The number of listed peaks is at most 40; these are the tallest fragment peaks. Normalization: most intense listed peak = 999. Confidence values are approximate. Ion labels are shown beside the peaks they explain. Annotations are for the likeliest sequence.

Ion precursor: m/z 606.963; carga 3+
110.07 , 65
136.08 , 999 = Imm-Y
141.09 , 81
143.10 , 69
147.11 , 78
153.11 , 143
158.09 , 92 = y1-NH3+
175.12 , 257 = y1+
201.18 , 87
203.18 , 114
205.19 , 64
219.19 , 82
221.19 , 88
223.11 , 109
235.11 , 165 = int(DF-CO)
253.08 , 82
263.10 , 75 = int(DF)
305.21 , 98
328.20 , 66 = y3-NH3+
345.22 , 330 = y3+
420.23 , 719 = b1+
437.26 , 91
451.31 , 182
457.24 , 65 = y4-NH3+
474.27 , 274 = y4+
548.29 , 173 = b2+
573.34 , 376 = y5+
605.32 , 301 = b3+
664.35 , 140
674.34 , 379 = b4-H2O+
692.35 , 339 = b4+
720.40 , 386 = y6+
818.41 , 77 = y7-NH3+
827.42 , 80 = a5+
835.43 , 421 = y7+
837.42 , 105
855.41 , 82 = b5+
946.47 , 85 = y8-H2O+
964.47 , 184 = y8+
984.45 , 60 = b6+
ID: [iTRAQ8plex]-DQGSYEDFVEGLR (confidence 0.99)
Mods: an iTRAQ 8-plex tag on the N-terminus | Bond coverage: 11 of 12 | Observed mass: 1817.867 Da

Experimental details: The sample was sourced from Sus scrofa domesticus. The sample: run type: fraction series; strain: Duroc x Landrace x Large White crossbred; material: longissimus dorsi skeletal muscle; multiplexed diets: control (1.31% lysine), lysine deficiency (0.83% lysine), lysine rescue, pooled reference; fraction: 10. Proteins were subjected to digestion with trypsin. The measurements used Orbitrap Fusion as the mass spectrometer and HCD for fragmentation.